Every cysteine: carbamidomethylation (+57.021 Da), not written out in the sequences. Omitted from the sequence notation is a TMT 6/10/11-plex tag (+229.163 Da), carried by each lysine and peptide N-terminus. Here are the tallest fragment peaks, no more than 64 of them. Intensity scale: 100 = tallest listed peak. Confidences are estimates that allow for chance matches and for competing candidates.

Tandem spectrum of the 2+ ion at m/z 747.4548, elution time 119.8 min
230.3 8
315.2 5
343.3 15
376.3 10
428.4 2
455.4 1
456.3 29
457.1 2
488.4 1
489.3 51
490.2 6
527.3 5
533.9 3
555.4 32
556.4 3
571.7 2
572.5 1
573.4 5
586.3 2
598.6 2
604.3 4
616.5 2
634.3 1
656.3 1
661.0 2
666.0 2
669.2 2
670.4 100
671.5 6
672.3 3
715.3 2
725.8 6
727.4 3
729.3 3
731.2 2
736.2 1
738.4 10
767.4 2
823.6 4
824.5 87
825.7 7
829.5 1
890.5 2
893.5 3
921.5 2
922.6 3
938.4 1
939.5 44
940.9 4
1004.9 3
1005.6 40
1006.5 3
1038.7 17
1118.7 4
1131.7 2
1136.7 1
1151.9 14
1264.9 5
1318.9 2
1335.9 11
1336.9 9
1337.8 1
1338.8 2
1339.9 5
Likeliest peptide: LLVN[+0.9840]GYDLK
Estimated probability: 99%
Chemical formula: C64[13C]8H118N12[15N]2O19; Calculated monoisotopic mass: 1492.8907 Da; Mass error: +2.9 ppm; Intensity explained: 79%; Bond coverage: 8 of 8; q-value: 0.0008; Protein match: Uncharacterized protein (PAPYR_7833, A0ABQ8UBZ2); Position in protein: 223-231; Species: Paratrimastix pyriformis; Neutral mass: 1492.895 Da
Labelled peaks: 315.2 -> a1 | 343.3 -> b1 | 376.3 -> y1 | 428.4 -> a2 | 456.3 -> b2 | 457.1 -> b2 iso1 | 489.3 -> y2 | 490.2 -> y2 iso1 | 527.3 -> a3 | 555.4 -> b3 | 556.4 -> b3 iso1 | 604.3 -> y3 | 670.4 -> b4 | 671.5 -> b4 iso1 | 727.4 -> b5 | 738.4 -> prec-H2O++ | 767.4 -> y4 | 824.5 -> y5 | 890.5 -> b6 | 921.5 -> y6-H2O | 922.6 -> y6-NH3 | 939.5 -> y6 | 1005.6 -> b7 | 1006.5 -> b7 iso1 | 1038.7 -> y7 | 1118.7 -> b8

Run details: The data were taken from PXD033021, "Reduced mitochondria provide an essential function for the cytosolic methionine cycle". The sample is from Paratrimastix pyriformis. Sample conditions: material: cells; tmt channels: differential centrifugation subcellular fractions (LOPIT). Protein cleavage by trypsin. The mass spectrometer used was Orbitrap Fusion, with CID as the fragmentation method. Low-resolution MS/MS; allow 0.5 m/z on fragment masses.